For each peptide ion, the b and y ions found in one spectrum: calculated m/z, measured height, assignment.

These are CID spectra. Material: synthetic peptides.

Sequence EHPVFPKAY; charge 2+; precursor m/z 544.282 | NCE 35
182.0812; 5 = y1
239.6366; 2 = y4++
253.1183; 4 = y2
267.1088; 33 = b2
381.2133; 1 = y3
411.2314; 7 = y7++
418.2267; 2 = b7++
453.7452; 10 = b8++
463.2299; 5 = b4
478.2660; 16 = y4
479.7609; 8 = y8++
610.2984; 6 = b5
625.3344; 11 = y5
707.3511; 1 = b6
724.4028; 3 = y6
821.4556; 100 = y7
835.4461; 4 = b7
906.4832; 2 = b8

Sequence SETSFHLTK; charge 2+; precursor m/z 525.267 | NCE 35
217.0819; 30 = b2
248.1605; 13 = y2
318.1296; 8 = b3
361.2445; 14 = y3
405.1616; 2 = b4
417.2294; 73 = y7++
481.7507; 6 = y8++
498.3035; 38 = y4
552.2300; 2 = b5
645.3719; 21 = y5
689.2889; 11 = b6
732.4039; 40 = y6
802.3730; 22 = b7
833.4516; 100 = y7
903.4207; 17 = b8

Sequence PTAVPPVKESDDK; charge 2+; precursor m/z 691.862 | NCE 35
262.1397; 5 = y2
270.1448; 11 = b3
369.2133; 18 = b4
464.1987; 3 = y4
466.2660; 1 = b5
507.7588; 8 = y9++
593.2413; 6 = y5
618.8090; 2 = b12++
643.3353; 5 = y12++
662.3872; 3 = b7
721.3363; 2 = y6
917.4575; 5 = y8
919.5247; 2 = b9
1014.5102; 100 = y9
1113.5786; 4 = y10
1121.5837; 12 = b11
1184.6157; 3 = y11
1236.6107; 4 = b12

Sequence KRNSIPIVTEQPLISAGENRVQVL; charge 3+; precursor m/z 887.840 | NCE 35
359.2289; 3 = y3
454.7874; 3 = b8++
458.2973; 2 = y4
486.2783; 2 = b4
505.3113; 3 = b9++
569.8326; 7 = b10++
599.3624; 19 = b5
614.3984; 5 = y5
633.8619; 44 = b11++
682.3882; 10 = b12++
698.4014; 22 = y13++
728.4413; 12 = y6
738.9303; 37 = b13++
762.4307; 5 = y14++
795.4723; 100 = b14++
809.4992; 8 = b7
838.9883; 34 = b15++
857.4839; 10 = y7
874.5069; 42 = b16++
877.4758; 5 = y16++
908.5676; 12 = b8
914.5054; 34 = y8
967.5389; 17 = b18++
985.5425; 20 = y9
1024.5604; 5 = b19++
1032.0784; 15 = y19++
1072.5746; 59 = y10
1102.6110; 22 = b20++
1138.6578; 10 = b10
1152.1451; 53 = b21++
1185.6586; 15 = y11
1189.1580; 3 = y22++
1216.1744; 24 = b22++
1265.7086; 5 = b23++
1266.7164; 20 = b11
1298.7427; 2 = y12
1395.7954; 24 = y13
1523.8540; 3 = y14